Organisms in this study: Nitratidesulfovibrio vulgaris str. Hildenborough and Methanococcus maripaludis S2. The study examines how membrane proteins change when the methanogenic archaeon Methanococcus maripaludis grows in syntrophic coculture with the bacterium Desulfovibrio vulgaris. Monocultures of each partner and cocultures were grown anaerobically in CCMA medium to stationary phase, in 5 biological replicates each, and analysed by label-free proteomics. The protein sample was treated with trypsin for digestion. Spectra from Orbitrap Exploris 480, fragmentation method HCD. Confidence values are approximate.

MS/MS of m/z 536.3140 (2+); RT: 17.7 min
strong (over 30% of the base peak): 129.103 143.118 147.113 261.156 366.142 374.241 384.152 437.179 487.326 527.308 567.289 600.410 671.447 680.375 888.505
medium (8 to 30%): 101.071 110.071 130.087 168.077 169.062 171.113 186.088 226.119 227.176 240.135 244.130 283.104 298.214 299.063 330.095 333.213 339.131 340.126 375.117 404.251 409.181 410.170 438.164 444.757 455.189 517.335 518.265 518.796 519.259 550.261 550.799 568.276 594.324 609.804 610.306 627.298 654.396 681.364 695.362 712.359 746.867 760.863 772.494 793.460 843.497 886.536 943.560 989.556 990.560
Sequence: QGNTALLINK
Confidence: near certain
Modifications: none
Chemical formula: C46H82N14O15
Bond coverage: 9 of 9
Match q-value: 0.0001
Organism: Methanococcus maripaludis
Stretches of unproven order: none
Peak labels: 147.113: y1, 261.156: y2, 374.241: y3, 487.326: y4, 600.410: y5, 671.447: y6, 772.494: y7, 886.536: y8, 943.560: y9, 186.088: b2, 129.103: y1-H2O, 130.087: y1-NH3, 244.130: y2-NH3, 168.077: b2-H2O, 169.062: b2-NH3, 283.104: b3-NH3, 384.152: b4-NH3, 455.189: b5-NH3, 567.289: b6-H2O, 568.276: b6-NH3, 680.375: b7-H2O, 681.364: b7-NH3, 793.460: b8-H2O, 101.071: a1, 527.308: prec-H2O 2+, 227.176: int LL, 298.214: int ALL